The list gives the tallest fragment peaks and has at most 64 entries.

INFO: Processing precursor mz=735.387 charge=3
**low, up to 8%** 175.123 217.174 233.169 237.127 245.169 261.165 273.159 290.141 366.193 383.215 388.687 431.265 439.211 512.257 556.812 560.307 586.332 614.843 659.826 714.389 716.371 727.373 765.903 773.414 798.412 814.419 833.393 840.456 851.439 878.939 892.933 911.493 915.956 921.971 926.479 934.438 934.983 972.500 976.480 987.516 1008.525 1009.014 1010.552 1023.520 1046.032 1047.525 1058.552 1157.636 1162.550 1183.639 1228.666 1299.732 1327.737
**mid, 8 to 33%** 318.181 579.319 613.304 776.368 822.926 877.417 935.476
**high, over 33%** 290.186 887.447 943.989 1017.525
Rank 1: (cam)-IFLENVIRDAVTYTEHAR - 70%; or anything else - 30%
Precursor neutral mass: 2203.139 Da
Annotation: {"290.186": "a2+", "318.181": "b2+", "383.215": "y3+", "388.687": "y6++", "431.265": "b3+", "439.211": "y7++", "512.257": "y4+", "560.307": "b4+", "579.319": "b9++", "613.304": "y5+", "614.843": "b10++", "659.826": "y11++", "716.371": "y12++", "765.903": "y13++", "773.414": "b6+", "776.368": "y6+", "814.419": "y14-NH3++", "822.926": "y14++", "877.417": "y7+", "878.939": "y15-NH3++", "887.447": "y15++", "934.983": "y16-H2O++", "935.476": "y16-NH3++", "943.989": "y16++", "976.480": "y8+", "1008.525": "y17-H2O++", "1009.014": "y17-NH3++", "1017.525": "y17++", "1047.525": "y9+", "1157.636": "b9+", "1162.550": "y10+", "1228.666": "b10+", "1327.737": "b11+"}

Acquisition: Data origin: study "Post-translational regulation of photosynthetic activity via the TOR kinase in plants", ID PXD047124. Sample from Nicotiana benthamiana. The study asks how TOR kinase regulates the chloroplast ppGpp synthase RSH3. Proteomic runs in Nicotiana benthamiana leaves test proximity labelling of proteins by TurboID-LST8 against a TurboID-YFP control (with or without co-expressed RSH3-GFP, 30 min or 2 h biotin). They also map phosphosites on immunoprecipitated RSH3 N-terminal region-GFP after TOR inhibition with AZD-8055 or a mock control. Enzyme: trypsin. Instrument and fragmentation method: Q Exactive, HCD.